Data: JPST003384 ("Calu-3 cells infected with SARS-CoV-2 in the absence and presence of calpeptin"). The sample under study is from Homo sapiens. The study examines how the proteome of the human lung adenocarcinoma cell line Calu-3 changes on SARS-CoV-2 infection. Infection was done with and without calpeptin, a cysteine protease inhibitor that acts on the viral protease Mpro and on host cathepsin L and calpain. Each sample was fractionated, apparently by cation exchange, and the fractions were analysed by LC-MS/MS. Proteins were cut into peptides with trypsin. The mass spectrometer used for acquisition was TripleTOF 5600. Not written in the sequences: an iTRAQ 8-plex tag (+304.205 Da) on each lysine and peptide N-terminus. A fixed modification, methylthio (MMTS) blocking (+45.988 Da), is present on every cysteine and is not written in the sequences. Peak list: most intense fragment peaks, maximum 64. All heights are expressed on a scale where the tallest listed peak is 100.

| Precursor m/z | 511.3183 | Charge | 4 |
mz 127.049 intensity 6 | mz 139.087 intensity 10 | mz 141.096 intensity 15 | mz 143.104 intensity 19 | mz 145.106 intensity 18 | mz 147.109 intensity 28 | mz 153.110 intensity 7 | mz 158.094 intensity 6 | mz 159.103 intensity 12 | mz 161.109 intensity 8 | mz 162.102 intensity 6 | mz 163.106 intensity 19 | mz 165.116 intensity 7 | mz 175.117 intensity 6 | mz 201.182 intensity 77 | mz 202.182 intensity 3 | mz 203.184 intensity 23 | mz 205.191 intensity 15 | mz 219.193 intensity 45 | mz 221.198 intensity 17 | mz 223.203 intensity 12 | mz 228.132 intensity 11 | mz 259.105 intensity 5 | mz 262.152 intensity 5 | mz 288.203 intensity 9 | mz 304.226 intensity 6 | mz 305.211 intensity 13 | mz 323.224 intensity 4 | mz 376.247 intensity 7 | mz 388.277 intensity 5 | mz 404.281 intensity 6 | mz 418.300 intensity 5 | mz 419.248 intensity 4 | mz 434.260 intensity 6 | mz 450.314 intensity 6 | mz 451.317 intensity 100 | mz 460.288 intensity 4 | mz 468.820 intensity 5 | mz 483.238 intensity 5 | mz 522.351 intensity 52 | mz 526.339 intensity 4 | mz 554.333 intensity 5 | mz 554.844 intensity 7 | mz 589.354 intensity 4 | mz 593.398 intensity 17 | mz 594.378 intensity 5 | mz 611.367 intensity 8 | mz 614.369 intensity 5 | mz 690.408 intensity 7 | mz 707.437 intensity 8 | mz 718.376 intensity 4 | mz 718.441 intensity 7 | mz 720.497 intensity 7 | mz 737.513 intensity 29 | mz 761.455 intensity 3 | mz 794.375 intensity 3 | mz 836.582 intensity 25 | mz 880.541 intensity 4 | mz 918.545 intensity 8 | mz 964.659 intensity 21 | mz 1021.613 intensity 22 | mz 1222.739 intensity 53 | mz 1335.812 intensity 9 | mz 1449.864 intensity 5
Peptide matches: {"KVQSGNINAAK": "99%"}
Elemental formula: C68[13C]21H156N25[15N]3O25 | Calculated mass: 2041.2412 Da | Bond coverage: 10 of 10 | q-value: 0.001 | Protein's organism: Homo sapiens
Peak annotations: y1 451.317, b6 1222.739, y2 522.351, b1 737.513, b2 836.582, b3 964.659, y3 593.398, tag ion 305.211, b7 1335.812, y4 707.437, y4-17 690.408, b5^2 554.844, b8 1449.864, internal-SGN 259.105, b4^2 526.339